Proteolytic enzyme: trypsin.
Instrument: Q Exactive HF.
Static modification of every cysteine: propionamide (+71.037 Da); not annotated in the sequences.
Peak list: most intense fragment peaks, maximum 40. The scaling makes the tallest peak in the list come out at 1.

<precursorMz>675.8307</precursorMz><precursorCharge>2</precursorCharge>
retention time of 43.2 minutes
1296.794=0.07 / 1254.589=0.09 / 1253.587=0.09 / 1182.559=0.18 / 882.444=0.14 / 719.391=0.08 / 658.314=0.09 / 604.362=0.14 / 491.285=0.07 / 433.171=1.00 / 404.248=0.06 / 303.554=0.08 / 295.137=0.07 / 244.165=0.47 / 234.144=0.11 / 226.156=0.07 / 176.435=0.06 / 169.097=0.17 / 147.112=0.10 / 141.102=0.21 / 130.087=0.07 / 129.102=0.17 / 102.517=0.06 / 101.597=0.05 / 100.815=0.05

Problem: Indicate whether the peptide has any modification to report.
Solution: No modifications to list.

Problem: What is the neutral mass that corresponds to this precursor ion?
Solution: Result 1349.647 Da; calc: (m/z − 1.00728) × 2.

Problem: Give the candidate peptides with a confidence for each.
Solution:
1. PAGNEYDLSGLSK	0.99

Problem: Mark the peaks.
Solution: y1 at 147.112; y2 at 234.144; y4 at 404.248; y5 at 491.285; y6 at 604.362; y7 at 719.391; y8 at 882.444; y11 at 1182.559; y12 at 1253.587; b2 at 169.097; y1-H2O at 129.102; y1-NH3 at 130.087; a2 at 141.102; y12 isotope at 1254.589

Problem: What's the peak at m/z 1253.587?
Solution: The annotation at m/z 1253.587 is y12, which stands for the last 12 residues (AGNEYDLSGLSK), charge 1+.

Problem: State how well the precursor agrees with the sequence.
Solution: Against the calculated m/z of 675.8304, the error is +0.4 ppm.

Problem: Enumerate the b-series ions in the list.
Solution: b2.